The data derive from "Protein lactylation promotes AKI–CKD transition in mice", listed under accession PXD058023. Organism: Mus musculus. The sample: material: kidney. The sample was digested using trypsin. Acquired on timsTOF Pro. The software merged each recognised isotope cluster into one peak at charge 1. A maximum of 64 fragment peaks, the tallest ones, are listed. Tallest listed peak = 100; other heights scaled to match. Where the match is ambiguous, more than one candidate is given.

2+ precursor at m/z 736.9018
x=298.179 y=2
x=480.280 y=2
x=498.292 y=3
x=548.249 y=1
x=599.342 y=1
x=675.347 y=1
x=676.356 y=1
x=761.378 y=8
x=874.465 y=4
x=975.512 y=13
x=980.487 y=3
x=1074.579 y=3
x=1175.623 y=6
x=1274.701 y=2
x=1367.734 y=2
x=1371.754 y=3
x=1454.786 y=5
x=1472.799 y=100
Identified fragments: [(761.378, "y5"), (874.465, "y6 +L"), (975.512, "y7 +T"), (1074.579, "y8 +V"), (1175.623, "y9 +T"), (1274.701, "y10 +V"), (1371.754, "y11 +P"), (298.179, "b3 +TPV"), (498.292, "b5 +TV"), (599.342, "b6 +T"), (480.280, "b5-H2O"), (1472.799, "p")]
Proposed sequence: TPVTVTLK[hydroxyisobutyryl]ENER (85%); else other (15%)
Mods: hydroxyisobutyrylation on K8
Order not shown by the fragments: K8-R12